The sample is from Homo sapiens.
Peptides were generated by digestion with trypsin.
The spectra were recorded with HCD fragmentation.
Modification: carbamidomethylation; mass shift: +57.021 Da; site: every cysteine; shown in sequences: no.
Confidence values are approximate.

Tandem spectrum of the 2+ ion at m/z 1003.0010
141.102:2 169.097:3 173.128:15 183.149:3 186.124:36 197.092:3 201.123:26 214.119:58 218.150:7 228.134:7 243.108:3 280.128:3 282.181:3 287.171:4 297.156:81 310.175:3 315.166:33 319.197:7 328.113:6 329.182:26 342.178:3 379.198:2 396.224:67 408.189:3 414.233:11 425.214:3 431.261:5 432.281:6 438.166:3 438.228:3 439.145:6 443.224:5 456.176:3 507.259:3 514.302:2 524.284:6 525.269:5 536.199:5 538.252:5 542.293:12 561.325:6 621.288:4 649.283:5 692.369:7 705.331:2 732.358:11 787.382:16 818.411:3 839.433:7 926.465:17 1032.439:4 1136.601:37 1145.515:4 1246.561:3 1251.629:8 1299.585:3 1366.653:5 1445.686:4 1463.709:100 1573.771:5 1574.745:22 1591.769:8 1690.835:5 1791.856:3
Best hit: NVTVQPDDPISFMQ[+0.9840]LTAK (99%)
Mods: deamidation on Q14
Calculated mass: 2003.9874 Da
Backbone bonds with an ion: 14 of 17
Protein match: Coatomer subunit beta (COPB1, P53618)
Species: Homo sapiens
Order not fixed by the main ion series: N1-V2, P9-I10, A17-K18
Fragment assignments: 186.124: a2; 197.092: b2-NH3; 201.123: y2-NH3; 214.119: b2; 218.150: y2; 228.134: internal VQ; 287.171: a3; 297.156: b3-H2O; 315.166: b3; 319.197: y3; 328.113: internal PDD; 329.182: internal TVQ; 396.224: b4-H2O; 414.233: b4; 432.281: y4; 456.176: internal QPDD; 514.302: a5; 524.284: b5-H2O; 525.269: b5-NH3; 538.252: internal PDDPI; 542.293: b5; 561.325: y5; 692.369: y6; 705.331: internal PISFMQ[+0.9840]; 732.358: y13++; 787.382: y14-H2O++; 839.433: y7; 926.465: y8; 1136.601: y10; 1251.629: y11; 1366.653: y12; 1445.686: y13-H2O; 1463.709: y13; 1574.745: y14-NH3; 1591.769: y14; 1690.835: y15